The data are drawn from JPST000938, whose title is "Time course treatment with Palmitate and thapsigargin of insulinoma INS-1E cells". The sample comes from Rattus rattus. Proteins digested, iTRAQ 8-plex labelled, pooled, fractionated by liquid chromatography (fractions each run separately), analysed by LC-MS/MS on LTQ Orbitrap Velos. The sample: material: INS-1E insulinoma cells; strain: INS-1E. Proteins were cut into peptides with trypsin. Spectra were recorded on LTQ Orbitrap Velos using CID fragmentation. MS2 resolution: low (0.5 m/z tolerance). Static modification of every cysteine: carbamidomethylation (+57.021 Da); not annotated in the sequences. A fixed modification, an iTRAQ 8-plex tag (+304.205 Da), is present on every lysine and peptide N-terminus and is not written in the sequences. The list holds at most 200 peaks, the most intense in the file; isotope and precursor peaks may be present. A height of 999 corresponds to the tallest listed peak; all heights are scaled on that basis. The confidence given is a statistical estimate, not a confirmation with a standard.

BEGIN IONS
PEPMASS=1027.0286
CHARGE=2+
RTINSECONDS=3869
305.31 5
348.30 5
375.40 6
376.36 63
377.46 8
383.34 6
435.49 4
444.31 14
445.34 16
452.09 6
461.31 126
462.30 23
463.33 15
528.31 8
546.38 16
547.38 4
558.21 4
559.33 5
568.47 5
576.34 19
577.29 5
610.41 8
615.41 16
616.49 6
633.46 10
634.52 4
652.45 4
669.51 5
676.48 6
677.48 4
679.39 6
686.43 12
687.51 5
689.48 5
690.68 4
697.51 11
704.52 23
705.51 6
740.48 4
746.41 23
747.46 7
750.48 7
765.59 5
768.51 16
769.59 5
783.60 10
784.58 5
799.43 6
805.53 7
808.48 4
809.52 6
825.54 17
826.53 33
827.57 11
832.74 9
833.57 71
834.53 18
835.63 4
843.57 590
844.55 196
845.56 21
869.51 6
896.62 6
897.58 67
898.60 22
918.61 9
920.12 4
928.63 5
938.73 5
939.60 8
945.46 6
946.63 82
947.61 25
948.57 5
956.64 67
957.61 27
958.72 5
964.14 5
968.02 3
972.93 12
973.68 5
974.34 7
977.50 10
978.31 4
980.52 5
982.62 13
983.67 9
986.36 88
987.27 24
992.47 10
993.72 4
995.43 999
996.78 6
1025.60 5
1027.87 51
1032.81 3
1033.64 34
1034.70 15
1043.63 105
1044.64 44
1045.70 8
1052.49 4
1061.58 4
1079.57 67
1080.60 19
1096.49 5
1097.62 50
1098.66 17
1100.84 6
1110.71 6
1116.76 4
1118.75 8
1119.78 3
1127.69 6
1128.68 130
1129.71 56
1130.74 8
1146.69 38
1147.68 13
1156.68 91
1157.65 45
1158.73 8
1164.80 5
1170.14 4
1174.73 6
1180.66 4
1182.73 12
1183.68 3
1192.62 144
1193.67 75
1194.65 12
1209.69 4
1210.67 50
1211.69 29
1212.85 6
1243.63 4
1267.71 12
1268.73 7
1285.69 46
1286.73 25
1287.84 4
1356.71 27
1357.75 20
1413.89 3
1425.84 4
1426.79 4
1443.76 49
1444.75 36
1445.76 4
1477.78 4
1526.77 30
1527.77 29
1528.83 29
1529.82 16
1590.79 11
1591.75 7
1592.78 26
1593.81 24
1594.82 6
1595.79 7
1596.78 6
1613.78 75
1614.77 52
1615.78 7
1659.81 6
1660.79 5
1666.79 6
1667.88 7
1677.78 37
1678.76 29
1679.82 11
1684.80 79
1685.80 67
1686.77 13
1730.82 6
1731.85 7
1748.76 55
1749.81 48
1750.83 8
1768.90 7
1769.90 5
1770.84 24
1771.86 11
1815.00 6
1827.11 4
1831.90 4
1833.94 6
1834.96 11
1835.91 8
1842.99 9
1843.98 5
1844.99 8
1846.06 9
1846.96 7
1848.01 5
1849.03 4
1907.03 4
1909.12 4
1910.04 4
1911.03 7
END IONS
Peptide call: ASM[Oxidation]SAELSIPGLDNATR, probability 0.99
Molecular formula: C78[13C]7H145N24[15N]O31S
Calculated monoisotopic mass: 2052.0464 Da
Precursor error: -1.8 ppm
Assigned peaks:
461.31 y4
746.41 y7
843.57 y8
956.64 y9
1043.63 y10
1156.68 y11
1285.69 y12
1356.71 y13
1443.76 y14
1677.78 y16
376.36 b1
897.58 b6
1097.62 b8
1210.67 b9
1592.78 b13
826.53 y8-NH3
1079.57 b8-H2O
1192.62 b9-H2O
377.46 b1 M+1
462.30 y4 M+1
747.46 y7 M+1
827.57 y8-NH3 M+1
844.55 y8 M+1
898.60 b6 M+1
957.61 y9 M+1
1044.64 y10 M+1
1080.60 b8-H2O M+1
1098.66 b8 M+1
1157.65 y11 M+1
1193.67 b9-H2O M+1
1211.69 b9 M+1
1286.73 y12 M+1
1357.75 y13 M+1
1444.75 y14 M+1
1593.81 b13 M+1
1678.76 y16 M+1